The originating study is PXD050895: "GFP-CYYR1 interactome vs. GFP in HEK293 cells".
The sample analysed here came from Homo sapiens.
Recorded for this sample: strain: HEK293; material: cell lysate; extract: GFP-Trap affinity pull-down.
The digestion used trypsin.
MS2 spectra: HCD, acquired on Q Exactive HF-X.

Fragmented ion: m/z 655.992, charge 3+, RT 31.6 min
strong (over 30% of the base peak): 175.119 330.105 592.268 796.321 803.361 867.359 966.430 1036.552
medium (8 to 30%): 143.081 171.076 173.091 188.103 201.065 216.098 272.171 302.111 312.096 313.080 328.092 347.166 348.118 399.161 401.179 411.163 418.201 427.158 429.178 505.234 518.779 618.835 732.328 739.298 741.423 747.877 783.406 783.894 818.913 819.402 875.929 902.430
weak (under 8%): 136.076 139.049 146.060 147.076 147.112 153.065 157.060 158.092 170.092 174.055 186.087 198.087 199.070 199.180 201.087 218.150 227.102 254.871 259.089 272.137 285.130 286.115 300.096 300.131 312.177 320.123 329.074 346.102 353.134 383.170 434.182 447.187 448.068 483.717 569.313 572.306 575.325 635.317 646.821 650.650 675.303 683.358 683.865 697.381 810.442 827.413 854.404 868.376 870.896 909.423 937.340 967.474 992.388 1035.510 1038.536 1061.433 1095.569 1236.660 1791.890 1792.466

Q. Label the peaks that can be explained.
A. 175.119 -> y(1) +R, 312.177 -> y(2) +H, 569.313 -> y(4) +KE, 697.381 -> y(5) +Q, 810.442 -> y(6) +I, 1036.552 -> y(8) +PE, 518.779 -> y(8)^2, 575.325 -> y(9)^2 +L, 1236.660 -> y(10) +S, 618.835 -> y(10)^2, 683.358 -> y(11)^2 +E, 747.877 -> y(12)^2 +E, 783.406 -> y(13)^2 +A, 818.913 -> y(14)^2 +A, 875.929 -> y(15)^2 +N, 216.098 -> b(2) +NT, 401.179 -> b(4) +NA, 158.092 -> y(1)-NH3, 198.087 -> b(2)-H2O, 199.070 -> b(2)-NH3, 383.170 -> b(4)-H2O, 188.103 -> a(2), 683.865 -> y(11)^2 iso1

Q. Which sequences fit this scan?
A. NTNAAEESLPEIQKEHR
Posterior probability: 99%

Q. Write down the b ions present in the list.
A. b2 and b4.

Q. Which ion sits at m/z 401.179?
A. At m/z 401.179 the ion is b(4), which denotes the first 4 residues (NTNA), charge 1+.

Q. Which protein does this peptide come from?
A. Structural maintenance of chromosomes protein 4 (SMC4, Q9NTJ3), residues 975 to 991.

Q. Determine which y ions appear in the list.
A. y1, y2, y4, y5, y6, y8, y9, y10, y11, y12, y13, y14 and y15.